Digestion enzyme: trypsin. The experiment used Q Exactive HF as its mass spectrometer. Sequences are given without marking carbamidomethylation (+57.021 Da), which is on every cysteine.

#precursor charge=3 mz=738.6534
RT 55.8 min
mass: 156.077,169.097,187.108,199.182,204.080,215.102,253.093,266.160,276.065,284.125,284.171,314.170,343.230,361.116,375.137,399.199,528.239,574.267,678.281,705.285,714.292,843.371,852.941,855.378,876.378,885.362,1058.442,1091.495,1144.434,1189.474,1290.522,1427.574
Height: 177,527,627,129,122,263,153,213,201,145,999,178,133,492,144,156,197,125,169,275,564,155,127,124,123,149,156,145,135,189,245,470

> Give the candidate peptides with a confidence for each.
VDCAELVHTCDASEVEDHK
Probability: 0.99

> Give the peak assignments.
y2 +HK = 284.171, y3 +D = 399.199, y4 +E = 528.239, y7 +SEV = 843.371, y10 +CDA = 1189.474, y11 +T = 1290.522, y12 +H = 1427.574, y12++ = 714.292, b2 +VD = 215.102, b3 +C = 375.137, y2-H2O = 266.160, y12-H2O++ = 705.285, y15-NH3++ = 876.378, a2 = 187.108, int DH = 253.093, int DC = 276.065, int AEL = 314.170, int CAE = 361.116

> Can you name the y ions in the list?
y2, y3, y4, y7, y10, y11 and y12.

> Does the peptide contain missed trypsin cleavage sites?
None present.

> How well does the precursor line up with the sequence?
Calculation gives m/z 738.6528, hence an error of +0.8 ppm.